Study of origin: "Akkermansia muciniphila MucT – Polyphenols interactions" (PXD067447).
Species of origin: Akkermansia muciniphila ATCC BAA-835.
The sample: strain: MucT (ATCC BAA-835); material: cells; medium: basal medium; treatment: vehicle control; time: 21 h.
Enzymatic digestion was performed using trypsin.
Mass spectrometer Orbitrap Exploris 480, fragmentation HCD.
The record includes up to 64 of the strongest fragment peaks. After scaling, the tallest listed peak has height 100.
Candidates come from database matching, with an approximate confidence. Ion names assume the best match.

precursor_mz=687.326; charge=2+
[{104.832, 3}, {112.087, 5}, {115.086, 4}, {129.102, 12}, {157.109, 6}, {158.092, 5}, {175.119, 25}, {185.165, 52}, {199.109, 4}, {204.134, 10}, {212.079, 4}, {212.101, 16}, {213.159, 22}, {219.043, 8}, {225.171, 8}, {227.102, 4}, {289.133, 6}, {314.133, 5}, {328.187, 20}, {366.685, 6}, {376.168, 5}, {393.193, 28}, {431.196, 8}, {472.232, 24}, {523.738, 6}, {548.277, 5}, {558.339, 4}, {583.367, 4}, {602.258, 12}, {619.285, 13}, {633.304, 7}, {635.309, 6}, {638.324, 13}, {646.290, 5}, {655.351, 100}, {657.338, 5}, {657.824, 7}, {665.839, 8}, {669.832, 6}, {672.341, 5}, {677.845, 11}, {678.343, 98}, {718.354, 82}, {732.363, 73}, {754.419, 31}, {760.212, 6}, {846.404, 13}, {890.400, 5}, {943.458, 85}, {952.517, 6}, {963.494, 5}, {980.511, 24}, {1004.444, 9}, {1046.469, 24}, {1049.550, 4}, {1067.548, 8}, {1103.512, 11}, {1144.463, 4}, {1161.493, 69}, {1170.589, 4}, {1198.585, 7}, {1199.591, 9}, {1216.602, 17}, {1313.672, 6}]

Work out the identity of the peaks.
Imm-R-NH3 = 112.087 | y1-H2O = 157.109 | y1-NH3 = 158.092 | y1 = 175.119 | a2 = 185.165 | PN internal = 212.101 | b2 = 213.159 | DC internal = 219.043 | b3 = 328.187 | y7²⁺ = 366.685 | b4 = 431.196 | y9²⁺ = 472.232 | y10²⁺ = 523.738 | y5 = 548.277 | y6 = 635.309 | y7 = 732.363 | y8 = 846.404 | y9 = 943.458 | y10 = 1046.469 | y11-NH3 = 1144.463 | y11 = 1161.493

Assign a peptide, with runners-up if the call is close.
{"VIDCPNPSSGQTR": "almost certain, 99%"}
Probable second peptide in the scan: RIVNGDVPESMR (2+, m/z 686.85): y3 = 393.193 | y5 = 619.285 | b6 = 655.351 | y6 = 718.354 | b7 = 754.419 | y8 = 890.400 | b9 = 980.511 | y9 = 1004.444 | b10 = 1067.548 | y10 = 1103.512 | b11 = 1198.585 | y11 = 1216.602